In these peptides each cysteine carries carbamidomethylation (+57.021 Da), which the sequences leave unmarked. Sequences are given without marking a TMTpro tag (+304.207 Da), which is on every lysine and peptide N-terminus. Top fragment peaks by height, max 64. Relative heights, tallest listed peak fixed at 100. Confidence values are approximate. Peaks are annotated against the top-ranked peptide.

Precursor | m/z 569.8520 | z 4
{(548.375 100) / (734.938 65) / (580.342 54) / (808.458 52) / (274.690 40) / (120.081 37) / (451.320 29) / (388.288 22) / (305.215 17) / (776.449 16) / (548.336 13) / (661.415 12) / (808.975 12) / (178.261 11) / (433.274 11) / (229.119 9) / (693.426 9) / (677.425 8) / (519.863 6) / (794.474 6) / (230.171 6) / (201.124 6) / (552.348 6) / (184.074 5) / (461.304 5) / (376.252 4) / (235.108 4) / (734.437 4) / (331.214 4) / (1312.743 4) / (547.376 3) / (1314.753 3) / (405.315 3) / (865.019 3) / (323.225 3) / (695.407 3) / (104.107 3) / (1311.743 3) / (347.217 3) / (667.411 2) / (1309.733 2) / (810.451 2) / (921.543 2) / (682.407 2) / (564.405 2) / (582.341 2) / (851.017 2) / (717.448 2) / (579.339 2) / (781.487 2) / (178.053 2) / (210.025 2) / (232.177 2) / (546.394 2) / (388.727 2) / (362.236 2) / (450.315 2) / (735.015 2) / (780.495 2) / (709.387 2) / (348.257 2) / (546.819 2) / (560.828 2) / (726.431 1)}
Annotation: 451.320 y1, 548.375 y2, 274.690 y2++, 376.252 b1, 433.274 b2, 580.342 b3, 693.426 b4, 808.458 b5, 921.543 b6, 677.425 b7++, 734.938 b8++, 865.019 b10++, 726.431 b8-NH3++, 348.257 a1, 552.348 a3, 201.124 int LD-CO, 229.119 int LD, 546.394 int LK, 548.336 int KD, 695.407 int KDF, 776.449 int DLKD, 120.081 imm. F, 305.215 cleaved tag
Peptide: AGFLDLKDFLPK, 99%
Elemental formula: C90[13C]21H177N17[15N]6O26
Calculated mass: 2275.3762 Da
Precursor error: +1.2 ppm
Precursor neutral mass: 2275.379 Da

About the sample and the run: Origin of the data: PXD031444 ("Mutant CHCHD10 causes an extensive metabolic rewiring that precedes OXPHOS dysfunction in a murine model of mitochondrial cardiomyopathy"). Sample source (organism): Mus musculus. The sample: material: heart. Digestion of the proteins employed trypsin. The instrument in this experiment was Orbitrap Fusion Lumos; ions were fragmented by HCD.